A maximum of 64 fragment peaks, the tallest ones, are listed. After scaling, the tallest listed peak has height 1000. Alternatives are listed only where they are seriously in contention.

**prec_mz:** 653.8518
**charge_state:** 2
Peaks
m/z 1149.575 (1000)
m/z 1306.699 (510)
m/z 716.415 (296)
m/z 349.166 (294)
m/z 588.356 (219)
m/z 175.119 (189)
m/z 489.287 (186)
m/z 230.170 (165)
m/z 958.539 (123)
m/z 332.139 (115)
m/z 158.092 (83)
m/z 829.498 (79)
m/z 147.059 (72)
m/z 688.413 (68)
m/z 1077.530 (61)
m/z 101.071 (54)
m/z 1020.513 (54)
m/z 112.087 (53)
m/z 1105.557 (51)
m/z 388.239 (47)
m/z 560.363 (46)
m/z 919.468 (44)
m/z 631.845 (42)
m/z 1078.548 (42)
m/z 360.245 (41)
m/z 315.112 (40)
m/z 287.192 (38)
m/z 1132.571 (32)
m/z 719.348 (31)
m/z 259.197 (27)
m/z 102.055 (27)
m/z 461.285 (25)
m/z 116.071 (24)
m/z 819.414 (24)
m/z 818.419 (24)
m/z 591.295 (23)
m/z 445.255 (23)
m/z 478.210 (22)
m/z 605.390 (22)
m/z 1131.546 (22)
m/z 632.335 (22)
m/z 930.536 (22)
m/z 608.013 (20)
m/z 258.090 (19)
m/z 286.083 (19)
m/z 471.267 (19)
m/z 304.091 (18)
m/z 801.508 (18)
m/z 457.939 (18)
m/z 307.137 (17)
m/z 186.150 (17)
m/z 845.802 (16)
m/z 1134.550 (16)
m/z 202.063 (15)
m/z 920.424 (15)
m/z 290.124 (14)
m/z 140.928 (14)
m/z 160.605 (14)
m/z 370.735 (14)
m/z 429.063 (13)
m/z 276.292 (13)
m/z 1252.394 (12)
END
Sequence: (+229.16)-GTTVQLEC(+71.04)R, probability 0.99
Precursor error: -1.8 ppm
Matched intensity: 60%
Cleavages seen: 8 of 8
Source protein: Neurofascin (Nfasc, Q810U3)
Organism: Mus musculus
Measured neutral mass: 1305.689 Da
Order taken from the database: none
What each peak is: 1306.699 = precursor | 716.415 = b5 | 349.166 = y2 | 588.356 = b4 | 175.119 = y1 | 489.287 = b3 | 230.170 = intact tag | 958.539 = b7 | 332.139 = y2-NH3 | 158.092 = y1-NH3 | 829.498 = b6 | 101.071 = imm(Q) | 1020.513 = y8 | 112.087 = imm(R-NH3) | 388.239 = b2 | 560.363 = a4 | 919.468 = y7 | 360.245 = a2 | 287.192 = b1 | 719.348 = y5 | 259.197 = a1 | 102.055 = imm(E) | 818.419 = y6 | 591.295 = y4 | 478.210 = y3 | 801.508 = a6

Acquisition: The sample was taken from Mus musculus. Conditions of this sample: material: brain myelin; mixed conditions: wild type and FA2H knockout at 6, 13 and 17 months. Digestion protease: trypsin. Instrument of acquisition: LTQ Orbitrap Velos. Processing: isotope clusters collapsed and converted to charge 1; other peaks left as measured.